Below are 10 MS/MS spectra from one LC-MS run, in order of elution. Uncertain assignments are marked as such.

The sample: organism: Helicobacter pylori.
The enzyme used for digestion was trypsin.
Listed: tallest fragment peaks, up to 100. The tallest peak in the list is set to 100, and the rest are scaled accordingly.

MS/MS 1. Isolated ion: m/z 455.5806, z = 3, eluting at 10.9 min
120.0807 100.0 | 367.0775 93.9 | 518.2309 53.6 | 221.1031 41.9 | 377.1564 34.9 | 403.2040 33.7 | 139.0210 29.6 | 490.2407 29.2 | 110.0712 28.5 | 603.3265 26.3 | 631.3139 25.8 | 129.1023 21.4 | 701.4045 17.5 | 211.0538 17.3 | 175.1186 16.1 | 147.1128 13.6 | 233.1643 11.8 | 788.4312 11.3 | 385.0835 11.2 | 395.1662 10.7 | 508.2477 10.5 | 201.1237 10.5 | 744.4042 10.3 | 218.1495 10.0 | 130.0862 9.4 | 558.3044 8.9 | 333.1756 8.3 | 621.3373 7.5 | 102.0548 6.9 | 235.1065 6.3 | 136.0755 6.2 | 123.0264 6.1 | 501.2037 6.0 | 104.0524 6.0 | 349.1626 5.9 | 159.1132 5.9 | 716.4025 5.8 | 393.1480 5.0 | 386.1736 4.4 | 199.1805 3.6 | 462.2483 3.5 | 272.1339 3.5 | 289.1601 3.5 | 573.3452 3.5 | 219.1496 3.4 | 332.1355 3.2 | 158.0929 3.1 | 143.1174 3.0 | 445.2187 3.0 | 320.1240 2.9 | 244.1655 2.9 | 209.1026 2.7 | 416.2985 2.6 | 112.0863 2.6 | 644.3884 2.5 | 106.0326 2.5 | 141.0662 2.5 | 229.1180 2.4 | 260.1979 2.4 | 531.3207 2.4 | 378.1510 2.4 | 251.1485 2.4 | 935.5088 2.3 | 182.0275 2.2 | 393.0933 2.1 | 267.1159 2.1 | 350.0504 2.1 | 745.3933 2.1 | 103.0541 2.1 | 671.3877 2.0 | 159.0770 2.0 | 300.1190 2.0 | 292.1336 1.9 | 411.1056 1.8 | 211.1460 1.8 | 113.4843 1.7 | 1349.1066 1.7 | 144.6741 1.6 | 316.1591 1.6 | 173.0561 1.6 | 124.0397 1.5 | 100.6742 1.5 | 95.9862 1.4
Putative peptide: (+57.02)-EAHIILLDNNR
Confidence: 35%
Next best: EAH(+57.02)IILLDNNR, 30%; E(+57.02)AHIILLDNNR, 5%
These differ only in where the modification sits.
Observed mass: 1363.720 Da
Assigned peaks, taking the likeliest candidate: 102.0548 [E immonium], 110.0712 [H immonium], 112.0863 [R-NH3 immonium], 158.0929 [y(1)-NH3], 159.0770 [a(1)], 175.1186 [y(1)], 272.1339 [y(2)-NH3], 289.1601 [y(2)], 316.1591 [y(5)++], 377.1564 [b(3)-H2O], 386.1736 [y(3)-NH3], 395.1662 [b(3)], 403.2040 [y(3)], 490.2407 [b(4)-H2O], 501.2037 [y(4)-NH3], 508.2477 [b(4)], 518.2309 [y(4)], 603.3265 [b(5)-H2O], 621.3373 [b(5)], 631.3139 [y(5)], 716.4025 [b(6)-H2O], 744.4042 [y(6)]

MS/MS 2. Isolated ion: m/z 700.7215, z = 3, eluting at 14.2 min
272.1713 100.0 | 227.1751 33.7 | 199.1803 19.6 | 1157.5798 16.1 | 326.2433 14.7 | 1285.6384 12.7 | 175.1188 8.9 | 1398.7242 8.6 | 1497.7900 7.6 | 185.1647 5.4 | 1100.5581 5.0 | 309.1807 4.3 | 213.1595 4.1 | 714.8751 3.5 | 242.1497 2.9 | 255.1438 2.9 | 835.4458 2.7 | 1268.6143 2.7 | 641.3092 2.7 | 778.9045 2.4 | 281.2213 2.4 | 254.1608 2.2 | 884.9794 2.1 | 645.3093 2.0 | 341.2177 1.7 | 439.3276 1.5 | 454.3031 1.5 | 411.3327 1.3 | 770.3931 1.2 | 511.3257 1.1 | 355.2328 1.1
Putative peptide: unidentified
Observed mass: 2099.143 Da

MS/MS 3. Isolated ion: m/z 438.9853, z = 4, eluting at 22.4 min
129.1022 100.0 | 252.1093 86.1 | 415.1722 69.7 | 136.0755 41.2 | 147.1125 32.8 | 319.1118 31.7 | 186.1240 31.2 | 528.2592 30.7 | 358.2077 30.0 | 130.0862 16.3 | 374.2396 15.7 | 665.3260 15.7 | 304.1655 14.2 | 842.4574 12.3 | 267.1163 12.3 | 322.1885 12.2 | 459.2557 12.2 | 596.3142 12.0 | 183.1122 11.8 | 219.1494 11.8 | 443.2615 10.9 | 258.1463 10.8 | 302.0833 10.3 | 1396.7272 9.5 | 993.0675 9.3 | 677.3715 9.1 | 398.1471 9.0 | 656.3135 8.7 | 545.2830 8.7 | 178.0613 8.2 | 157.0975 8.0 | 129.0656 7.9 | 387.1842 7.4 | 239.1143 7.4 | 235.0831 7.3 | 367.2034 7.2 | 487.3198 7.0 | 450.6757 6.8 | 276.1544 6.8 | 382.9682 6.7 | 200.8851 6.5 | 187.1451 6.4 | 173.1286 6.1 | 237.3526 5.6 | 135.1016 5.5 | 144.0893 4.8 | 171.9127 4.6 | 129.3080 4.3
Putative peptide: (+57.02)-GHYLQVGVFVHTPNK
Confidence: 60%
Next best: GH(+57.02)YLQVGVFVHTPNK, 10%
These differ only in where the modification sits.
Observed mass: 1751.912 Da
Assigned peaks, taking the likeliest candidate: 129.1022 [y(1)-H2O], 130.0862 [y(1)-NH3], 136.0755 [Y immonium], 147.1125 [y(1)], 157.0975 [int. VG], 239.1143 [int. HT], 252.1093 [b(2)], 304.1655 [int. GVF], 358.2077 [y(3)], 415.1722 [b(3)], 459.2557 [y(4)], 528.2592 [b(4)], 596.3142 [y(5)], 656.3135 [b(5)], 677.3715 [y(6)-H2O], 842.4574 [y(7)]

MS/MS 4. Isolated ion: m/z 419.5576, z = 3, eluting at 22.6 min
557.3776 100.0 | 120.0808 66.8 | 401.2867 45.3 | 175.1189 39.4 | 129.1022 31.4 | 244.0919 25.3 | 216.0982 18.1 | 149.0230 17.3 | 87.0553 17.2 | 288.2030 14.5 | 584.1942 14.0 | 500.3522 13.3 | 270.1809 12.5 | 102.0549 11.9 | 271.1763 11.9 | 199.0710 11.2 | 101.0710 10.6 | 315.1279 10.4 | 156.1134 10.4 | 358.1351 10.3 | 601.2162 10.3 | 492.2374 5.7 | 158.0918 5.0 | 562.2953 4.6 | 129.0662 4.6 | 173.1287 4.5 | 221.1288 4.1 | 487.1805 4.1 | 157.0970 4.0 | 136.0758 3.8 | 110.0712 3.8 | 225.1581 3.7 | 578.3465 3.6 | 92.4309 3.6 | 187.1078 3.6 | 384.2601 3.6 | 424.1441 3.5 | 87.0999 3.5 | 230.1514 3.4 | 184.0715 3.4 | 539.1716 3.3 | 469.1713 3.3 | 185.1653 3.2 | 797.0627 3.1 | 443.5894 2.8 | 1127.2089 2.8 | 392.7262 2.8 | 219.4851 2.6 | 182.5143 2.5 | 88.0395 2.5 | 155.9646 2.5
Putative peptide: (+57.02)-GEAGDNVGVLLR
Confidence: 65%
Next best: GE(+57.02)AGDNVGVLLR, 10%
These differ only in where the modification sits.
Observed mass: 1255.651 Da
Assigned peaks, taking the likeliest candidate: 87.0553 [a(1)], 88.0395 [D immonium], 101.0710 [int. AG-CO], 102.0549 [E immonium], 129.0662 [int. AG], 129.1022 [int. VG-CO], 157.0970 [int. VG], 158.0918 [y(1)-NH3], 175.1189 [y(1)], 216.0982 [a(2)], 244.0919 [b(2)], 270.1809 [int. GVL], 271.1763 [y(2)-NH3], 288.2030 [y(2)], 315.1279 [b(3)], 358.1351 [int. AGDN], 384.2601 [y(3)-NH3], 401.2867 [y(3)], 469.1713 [b(5)-H2O], 487.1805 [b(5)], 500.3522 [y(4)], 557.3776 [y(5)], 584.1942 [b(6)-NH3], 601.2162 [b(6)]

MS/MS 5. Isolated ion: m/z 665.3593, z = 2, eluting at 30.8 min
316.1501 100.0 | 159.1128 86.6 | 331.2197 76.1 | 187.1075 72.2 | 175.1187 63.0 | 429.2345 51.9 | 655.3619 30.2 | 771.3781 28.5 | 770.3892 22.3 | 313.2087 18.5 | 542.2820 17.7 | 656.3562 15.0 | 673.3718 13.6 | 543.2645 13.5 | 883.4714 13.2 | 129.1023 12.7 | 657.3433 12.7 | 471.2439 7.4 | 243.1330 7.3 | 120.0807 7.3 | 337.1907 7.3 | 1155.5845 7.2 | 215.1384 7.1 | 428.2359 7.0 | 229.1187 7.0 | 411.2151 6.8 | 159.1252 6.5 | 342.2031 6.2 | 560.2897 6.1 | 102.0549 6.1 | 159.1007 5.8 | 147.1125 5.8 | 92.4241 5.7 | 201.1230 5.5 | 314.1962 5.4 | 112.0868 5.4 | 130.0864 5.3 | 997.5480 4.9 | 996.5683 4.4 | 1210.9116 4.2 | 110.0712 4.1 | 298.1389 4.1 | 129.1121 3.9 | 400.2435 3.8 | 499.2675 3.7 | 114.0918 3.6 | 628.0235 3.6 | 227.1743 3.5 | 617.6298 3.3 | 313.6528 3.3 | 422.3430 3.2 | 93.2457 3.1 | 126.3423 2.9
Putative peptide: SVELIDIGGN(+0.98)RR
Confidence: 99%
Modified residues: deamidation on N10 | Chemical formula: C55H96N18O20 | Observed mass: 1328.704 Da
Assigned peaks: 102.0549 [E immonium], 112.0868 [R-NH3 immonium], 129.1121 [R immonium], 159.1128 [a(2)], 175.1187 [y(1)], 187.1075 [b(2)], 201.1230 [int. VE-CO], 215.1384 [int. EL-CO], 227.1743 [int. LI], 229.1187 [int. VE], 243.1330 [int. EL], 298.1389 [b(3)-H2O], 313.2087 [y(2)-H2O], 314.1962 [y(2)-NH3], 316.1501 [b(3)], 331.2197 [y(2)], 337.1907 [y(6)++], 342.2031 [int. VEL], 428.2359 [y(3)-H2O], 429.2345 [b(4)], 471.2439 [int. ELID], 543.2645 [y(5)-NH3], 560.2897 [y(5)], 656.3562 [parent-H2O++], 657.3433 [b(6)], 673.3718 [y(6)], 770.3892 [y(7)-H2O], 771.3781 [y(7)-NH3], 883.4714 [y(8)-H2O], 997.5480 [y(9)-NH3]

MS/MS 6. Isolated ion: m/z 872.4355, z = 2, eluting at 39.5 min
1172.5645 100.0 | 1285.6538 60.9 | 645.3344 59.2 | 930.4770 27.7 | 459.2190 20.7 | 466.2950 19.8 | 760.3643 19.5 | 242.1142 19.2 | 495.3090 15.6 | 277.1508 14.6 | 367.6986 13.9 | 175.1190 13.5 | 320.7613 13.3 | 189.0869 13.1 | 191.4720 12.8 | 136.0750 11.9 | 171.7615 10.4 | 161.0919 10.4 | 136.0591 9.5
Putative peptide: TSAQAINQAVN(+0.98)NLNER
Confidence: 80%
Next best: TSAQAINQAVNN(+0.98)LNER, 5%
These differ only in where the modification sits.
Observed mass: 1742.856 Da
Assigned peaks, taking the likeliest candidate: 161.0919 [a(2)], 175.1190 [y(1)], 189.0869 [b(2)], 242.1142 [b(3)-H2O], 459.2190 [b(5)], 645.3344 [y(5)], 760.3643 [y(6)], 930.4770 [y(8)], 1172.5645 [y(10)], 1285.6538 [y(11)]

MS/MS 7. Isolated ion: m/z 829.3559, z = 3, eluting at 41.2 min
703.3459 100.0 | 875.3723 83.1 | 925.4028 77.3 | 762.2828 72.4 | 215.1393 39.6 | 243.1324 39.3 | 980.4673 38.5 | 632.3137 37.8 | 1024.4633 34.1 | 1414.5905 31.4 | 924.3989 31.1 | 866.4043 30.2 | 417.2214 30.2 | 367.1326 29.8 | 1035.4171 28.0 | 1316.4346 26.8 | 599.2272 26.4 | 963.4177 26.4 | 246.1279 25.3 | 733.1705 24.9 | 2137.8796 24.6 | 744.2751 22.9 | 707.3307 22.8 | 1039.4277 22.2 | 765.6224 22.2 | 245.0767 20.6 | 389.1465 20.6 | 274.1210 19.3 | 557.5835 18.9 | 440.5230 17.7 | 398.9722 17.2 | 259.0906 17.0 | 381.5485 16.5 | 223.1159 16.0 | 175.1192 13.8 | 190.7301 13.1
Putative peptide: (+57.02)-GHDMTYIC(+57.02)LDNENYANTGGQR
Confidence: 65%
Next best: GH(+57.02)DMTYIC(+57.02)LDNENYANTGGQR, 5%
These differ only in where the modification sits.
Observed mass: 2485.046 Da
Assigned peaks, taking the likeliest candidate: 175.1192 [y(1)], 246.1279 [int. IC(+57.02)-CO], 274.1210 [int. IC(+57.02)], 367.1326 [b(3)], 389.1465 [int. C(+57.02)LD], 417.2214 [y(4)], 599.2272 [b(5)], 632.3137 [y(6)], 703.3459 [y(7)], 744.2751 [b(6)-H2O], 762.2828 [b(6)], 866.4043 [y(8)], 875.3723 [b(7)], 963.4177 [y(9)-NH3], 980.4673 [y(9)], 1035.4171 [b(8)]

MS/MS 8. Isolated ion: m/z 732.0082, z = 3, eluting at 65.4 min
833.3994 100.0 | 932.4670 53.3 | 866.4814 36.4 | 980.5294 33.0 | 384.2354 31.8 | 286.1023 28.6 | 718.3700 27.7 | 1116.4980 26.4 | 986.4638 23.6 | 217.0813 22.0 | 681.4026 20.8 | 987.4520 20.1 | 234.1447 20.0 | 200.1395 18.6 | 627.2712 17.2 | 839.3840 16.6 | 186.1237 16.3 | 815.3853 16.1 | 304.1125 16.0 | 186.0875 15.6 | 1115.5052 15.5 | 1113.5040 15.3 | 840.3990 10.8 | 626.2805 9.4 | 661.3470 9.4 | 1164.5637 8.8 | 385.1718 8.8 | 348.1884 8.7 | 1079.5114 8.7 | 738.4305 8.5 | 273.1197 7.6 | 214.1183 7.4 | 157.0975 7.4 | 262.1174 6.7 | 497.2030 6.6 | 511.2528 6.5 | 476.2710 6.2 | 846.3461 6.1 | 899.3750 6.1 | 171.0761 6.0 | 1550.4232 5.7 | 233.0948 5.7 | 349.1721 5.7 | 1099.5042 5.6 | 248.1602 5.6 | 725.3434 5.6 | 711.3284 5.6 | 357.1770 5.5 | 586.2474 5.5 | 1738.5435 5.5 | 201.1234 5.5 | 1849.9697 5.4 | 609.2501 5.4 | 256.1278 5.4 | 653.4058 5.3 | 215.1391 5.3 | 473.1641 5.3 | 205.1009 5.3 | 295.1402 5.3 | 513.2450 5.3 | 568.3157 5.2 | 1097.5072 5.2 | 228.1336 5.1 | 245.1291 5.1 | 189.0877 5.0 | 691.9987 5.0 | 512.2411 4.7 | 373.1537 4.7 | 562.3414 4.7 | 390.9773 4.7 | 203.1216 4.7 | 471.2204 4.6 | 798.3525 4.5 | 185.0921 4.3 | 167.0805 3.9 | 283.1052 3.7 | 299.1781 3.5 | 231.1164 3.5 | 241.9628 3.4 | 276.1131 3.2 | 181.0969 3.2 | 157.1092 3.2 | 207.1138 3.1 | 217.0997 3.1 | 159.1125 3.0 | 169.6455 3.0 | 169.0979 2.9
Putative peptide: TDSVSDGPSALTMVN(+0.98)GGQDLTK
Confidence: 90%
Modified residues: deamidation on N15 | Chemical formula: C89H148N24O38S | Observed mass: 2193.003 Da
Assigned peaks: 189.0877 [a(2)], 217.0813 [b(2)], 248.1602 [y(2)], 256.1278 [int. PSA], 286.1023 [b(3)-H2O], 304.1125 [b(3)], 357.1770 [int. QDL], 385.1718 [b(4)-H2O], 476.2710 [y(4)], 661.3470 [y(6)], 718.3700 [y(7)], 815.3853 [y(8)-H2O], 833.3994 [y(8)], 846.3461 [b(9)], 899.3750 [b(10)-H2O], 932.4670 [y(9)], 1097.5072 [parent++], 1113.5040 [b(12)-H2O], 1164.5637 [y(11)]

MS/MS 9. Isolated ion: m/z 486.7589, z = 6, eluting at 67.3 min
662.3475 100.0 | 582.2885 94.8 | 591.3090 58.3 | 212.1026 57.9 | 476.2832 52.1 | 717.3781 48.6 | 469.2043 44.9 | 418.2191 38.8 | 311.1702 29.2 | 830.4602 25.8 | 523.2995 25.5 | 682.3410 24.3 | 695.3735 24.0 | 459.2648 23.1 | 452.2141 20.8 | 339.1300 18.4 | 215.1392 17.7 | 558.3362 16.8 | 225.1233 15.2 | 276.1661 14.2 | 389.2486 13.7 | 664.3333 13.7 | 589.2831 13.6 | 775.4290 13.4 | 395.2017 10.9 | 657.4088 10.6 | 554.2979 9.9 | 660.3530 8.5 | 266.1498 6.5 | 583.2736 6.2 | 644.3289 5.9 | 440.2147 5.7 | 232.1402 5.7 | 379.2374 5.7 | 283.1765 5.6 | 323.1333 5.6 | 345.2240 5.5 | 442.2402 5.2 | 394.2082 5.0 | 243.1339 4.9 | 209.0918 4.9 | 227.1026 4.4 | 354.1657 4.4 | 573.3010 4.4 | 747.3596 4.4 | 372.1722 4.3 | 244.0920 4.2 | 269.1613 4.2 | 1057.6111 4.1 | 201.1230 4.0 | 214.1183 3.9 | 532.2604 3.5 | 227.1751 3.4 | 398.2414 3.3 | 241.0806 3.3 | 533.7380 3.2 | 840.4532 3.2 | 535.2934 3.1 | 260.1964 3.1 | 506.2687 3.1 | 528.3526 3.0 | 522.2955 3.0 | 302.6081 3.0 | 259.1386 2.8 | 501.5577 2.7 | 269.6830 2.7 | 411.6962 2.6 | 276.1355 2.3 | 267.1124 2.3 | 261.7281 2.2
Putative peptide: ELEPNVILGAN(+0.98)GIDRHENIIGHGYRK
Confidence: 85%
Modified residues: deamidation on N11 | Chemical formula: C127H203N39O40 | Observed mass: 2914.510 Da
Assigned peaks: 215.1392 [a(2)], 225.1233 [b(2)-H2O], 243.1339 [b(2)], 244.0920 [int. GAN(+0.98)], 311.1702 [int. PNV], 354.1657 [b(3)-H2O], 372.1722 [b(3)], 398.2414 [int. NIIG], 440.2147 [int. EPNV], 442.2402 [int. GIDR], 506.2687 [y(4)-NH3], 523.2995 [y(4)], 583.2736 [b(5)], 660.3530 [y(5)], 662.3475 [y(11)++], 664.3333 [b(6)-H2O], 682.3410 [b(6)], 717.3781 [y(6)], 830.4602 [y(7)]

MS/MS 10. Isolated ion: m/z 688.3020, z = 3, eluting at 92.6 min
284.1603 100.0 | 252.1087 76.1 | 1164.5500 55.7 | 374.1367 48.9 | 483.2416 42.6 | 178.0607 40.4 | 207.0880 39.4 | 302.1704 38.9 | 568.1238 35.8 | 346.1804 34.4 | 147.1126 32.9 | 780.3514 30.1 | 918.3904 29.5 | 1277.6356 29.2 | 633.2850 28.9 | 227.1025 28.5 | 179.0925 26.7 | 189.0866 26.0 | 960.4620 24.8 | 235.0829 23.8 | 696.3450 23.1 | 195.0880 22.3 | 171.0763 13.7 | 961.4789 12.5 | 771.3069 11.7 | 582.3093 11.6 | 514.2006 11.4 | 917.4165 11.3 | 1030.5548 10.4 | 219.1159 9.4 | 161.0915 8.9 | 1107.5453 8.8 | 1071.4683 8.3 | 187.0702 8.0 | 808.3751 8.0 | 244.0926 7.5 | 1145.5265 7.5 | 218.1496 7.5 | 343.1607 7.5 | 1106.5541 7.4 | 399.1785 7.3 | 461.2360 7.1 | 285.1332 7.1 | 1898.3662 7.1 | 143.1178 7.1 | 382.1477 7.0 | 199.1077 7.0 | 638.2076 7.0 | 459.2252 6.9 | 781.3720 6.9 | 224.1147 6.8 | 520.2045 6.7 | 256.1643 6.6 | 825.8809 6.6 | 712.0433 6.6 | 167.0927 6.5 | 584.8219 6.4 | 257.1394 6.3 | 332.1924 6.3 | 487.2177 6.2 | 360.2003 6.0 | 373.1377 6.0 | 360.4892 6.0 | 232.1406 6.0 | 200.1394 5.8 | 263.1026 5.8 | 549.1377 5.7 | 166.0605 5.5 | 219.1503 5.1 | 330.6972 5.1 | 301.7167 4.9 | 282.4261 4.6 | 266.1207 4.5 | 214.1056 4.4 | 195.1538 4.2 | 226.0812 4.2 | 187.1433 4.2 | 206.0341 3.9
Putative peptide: (+57.02)-GHFDAGEFVEHFGDENAK
Confidence: 40%
Next best: GH(+57.02)FDAGEFVEHFGDENAK, 35%
These differ only in where the modification sits.
Observed mass: 2061.884 Da
Assigned peaks, taking the likeliest candidate: 147.1126 [y(1)], 200.1394 [y(2)-H2O], 218.1496 [y(2)], 224.1147 [a(2)], 244.0926 [int. DAG], 252.1087 [b(2)], 332.1924 [y(3)], 373.1377 [int. DAGE], 399.1785 [b(3)], 461.2360 [y(4)], 514.2006 [b(4)], 633.2850 [y(6)], 771.3069 [b(7)], 780.3514 [y(7)], 917.4165 [y(8)], 918.3904 [b(8)], 1145.5265 [y(10)]